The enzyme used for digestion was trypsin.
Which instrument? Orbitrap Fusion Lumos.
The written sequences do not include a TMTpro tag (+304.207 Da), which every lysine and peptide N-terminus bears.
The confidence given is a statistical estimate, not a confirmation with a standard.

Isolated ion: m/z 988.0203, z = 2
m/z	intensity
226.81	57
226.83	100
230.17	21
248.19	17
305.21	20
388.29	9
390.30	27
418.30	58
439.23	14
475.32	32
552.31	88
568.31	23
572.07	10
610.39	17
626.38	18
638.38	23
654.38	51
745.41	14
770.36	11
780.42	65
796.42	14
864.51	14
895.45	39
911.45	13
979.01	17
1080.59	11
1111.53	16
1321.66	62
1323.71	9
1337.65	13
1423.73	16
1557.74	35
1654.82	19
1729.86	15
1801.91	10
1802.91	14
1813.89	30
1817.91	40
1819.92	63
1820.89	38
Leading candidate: LGYP(ox)ITDDLDIYTR, probability 0.65
Observed mass: 1974.026 Da
What each peak is: 552.31 [y4], 780.42 [y6], 418.30 [b1], 895.45 [y7], 1557.74 [y13], 475.32 [b2], 390.30 [a1], 638.38 [b3], 305.21 [cleaved tag], 610.39 [a3], 979.01 [parent-H2O^2], 1423.73 [b10], 1111.53 [y9], 864.51 [b5], 439.23 [y3], 1337.65 [y11], 1080.59 [b7]